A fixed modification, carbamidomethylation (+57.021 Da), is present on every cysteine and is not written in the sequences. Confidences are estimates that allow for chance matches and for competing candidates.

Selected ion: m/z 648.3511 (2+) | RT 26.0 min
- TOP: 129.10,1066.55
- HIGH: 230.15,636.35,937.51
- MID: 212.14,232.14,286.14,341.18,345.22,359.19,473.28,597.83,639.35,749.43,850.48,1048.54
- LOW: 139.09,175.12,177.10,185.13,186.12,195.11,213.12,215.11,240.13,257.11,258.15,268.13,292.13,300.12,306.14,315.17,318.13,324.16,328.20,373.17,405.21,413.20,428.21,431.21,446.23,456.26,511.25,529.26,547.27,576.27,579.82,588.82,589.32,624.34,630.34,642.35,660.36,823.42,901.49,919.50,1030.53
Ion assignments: y1 +R at 175.12; y2 +G at 232.14; y3 +I at 345.22; y4 +Q at 473.28; y5 +Y at 636.35; y6 +L at 749.43; y7 +T at 850.48; y8 +S at 937.51; y9 +E at 1066.55; y10++ +K at 597.83; b2 +TK at 230.15; b3 +E at 359.19; b4 +S at 446.23; b5 +T at 547.27; b6 +L at 660.36; b7 +Y at 823.42; y2-NH3 at 215.11; y3-NH3 at 328.20; y4-NH3 at 456.26; y8-H2O at 919.50; y9-H2O at 1048.54; y10-H2O++ at 588.82; y10-NH3++ at 589.32; b2-H2O at 212.14; b2-NH3 at 213.12; b3-H2O at 341.18; b4-H2O at 428.21; b5-H2O at 529.26; b6-H2O at 642.35; prec-H2O++ at 639.35; internal KE-H2O at 240.13; internal KE at 258.15; internal YQ at 292.13; internal EST-H2O at 300.12; internal EST at 318.13; internal LYQ at 405.21; internal ESTL at 431.21
Proposed peptide: TKESTLYQIGR 99%
Molecular formula: C56H94N16O19
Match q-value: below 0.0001
Observed mass: 1294.688 Da

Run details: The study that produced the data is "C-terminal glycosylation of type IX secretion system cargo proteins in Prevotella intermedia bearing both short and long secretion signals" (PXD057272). Sample source (organism): Prevotella intermedia ATCC 25611 = DSM 20706. Experimental condition: strain: ATCC 25611; medium: brain-heart infusion and tryptic soy broth with hemin, vitamin K and cysteine; time: 24 h growth. The protease here was trypsin. The peptides were measured on Orbitrap Fusion Lumos.